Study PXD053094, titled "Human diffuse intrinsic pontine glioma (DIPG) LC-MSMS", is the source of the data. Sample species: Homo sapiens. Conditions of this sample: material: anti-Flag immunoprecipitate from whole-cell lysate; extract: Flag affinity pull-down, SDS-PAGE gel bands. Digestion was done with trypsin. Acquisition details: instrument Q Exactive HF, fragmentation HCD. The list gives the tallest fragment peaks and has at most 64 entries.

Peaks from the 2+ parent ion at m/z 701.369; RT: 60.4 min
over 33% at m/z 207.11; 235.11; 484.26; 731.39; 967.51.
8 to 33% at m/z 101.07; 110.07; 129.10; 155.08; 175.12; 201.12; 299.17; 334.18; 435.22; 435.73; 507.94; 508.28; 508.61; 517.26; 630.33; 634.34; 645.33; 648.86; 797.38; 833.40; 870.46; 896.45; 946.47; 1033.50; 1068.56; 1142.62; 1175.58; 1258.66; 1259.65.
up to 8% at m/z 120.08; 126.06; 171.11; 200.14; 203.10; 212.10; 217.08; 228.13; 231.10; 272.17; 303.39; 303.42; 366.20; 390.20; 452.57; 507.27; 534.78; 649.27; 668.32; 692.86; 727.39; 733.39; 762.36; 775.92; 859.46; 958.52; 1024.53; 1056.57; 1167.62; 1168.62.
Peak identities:
y1 +R 175.12
y7 870.46
y7++ 435.73
y8 +P 967.51
y8++ 484.26
y9 +T 1068.56
y9++ 534.78
y10 +V 1167.62
b2 +SF 235.11
b3 +V 334.18
b4 +T 435.22
a2 207.11
parent-NH3++ 692.86
VT internal 201.12
immonium Q 101.07
immonium H 110.07
immonium F 120.08
y10 isotope 1168.62
Peptide call: SFVTPPQSHFVR (0.90)
PTMs: none | Molecular formula: C65H96N18O17 | Calculated monoisotopic mass: 1400.7201 Da | Explained intensity: 50% | Cleavages seen: 5 of 11 | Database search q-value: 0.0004 | Protein's organism: Homo sapiens | Neutral mass: 1400.723 Da